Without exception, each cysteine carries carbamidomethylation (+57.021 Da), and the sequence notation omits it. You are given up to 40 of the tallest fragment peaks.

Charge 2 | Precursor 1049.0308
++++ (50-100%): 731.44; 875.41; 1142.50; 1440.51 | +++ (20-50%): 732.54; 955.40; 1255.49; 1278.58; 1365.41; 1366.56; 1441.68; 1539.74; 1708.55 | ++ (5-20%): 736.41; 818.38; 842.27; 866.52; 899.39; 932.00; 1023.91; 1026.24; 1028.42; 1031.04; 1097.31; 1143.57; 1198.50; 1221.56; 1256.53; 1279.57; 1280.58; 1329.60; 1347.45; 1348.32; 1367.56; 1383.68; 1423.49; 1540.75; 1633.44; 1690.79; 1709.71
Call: LSDEIVGQINEYM[Oxidation]SILEK
Probability correct: 0.99
Modifications: oxidation on M13; Theoretical neutral mass: 2096.0347 Da; Bond coverage: 9 of 17; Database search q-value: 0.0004; Precursor neutral mass: 2096.047 Da; Order taken from the database: L1-I5, M13-I15, L16-K18
Peak labels: 736.41: y6, 842.27: b8, 899.39: y7, 955.40: b9, 1028.42: y8, 1142.50: y9, 1143.57: y9 M+1, 1198.50: b11, 1255.49: y10, 1256.53: y10 M+1, 1366.56: y11-NH3, 1367.56: y11-NH3 M+1, 1383.68: y11, 1423.49: y12-NH3, 1440.51: y12, 1441.68: y12 M+1, 1539.74: y13, 1540.75: y13 M+1, 1690.79: b15-H2O, 1708.55: b15, 1709.71: b15 M+1

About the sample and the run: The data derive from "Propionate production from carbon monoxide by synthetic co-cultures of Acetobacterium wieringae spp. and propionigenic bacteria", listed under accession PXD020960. Species listed for the study: Acetobacterium wieringae and Anaerotignum neopropionicum DSM 3847. Sample conditions: strain: Acetobacterium wieringae strain JM + Anaerotignum neopropionicum DSM 3847; material: cell pellet; treatment: carbon monoxide with 20 mM acetate; medium: basal medium with 1 mM formate, 0.1 g/L yeast extract, 20 mM acetate, CO/N2/CO2 (50:30:20) headspace; time: day 15; extract: SDS lysate, in-gel trypsin digest; fraction: gel slice 1. Enzymatic digestion was performed using trypsin. Fragmentation was carried out by CID, with LTQ Orbitrap as the instrument. The fragment scans are low resolution (about ±0.5 m/z).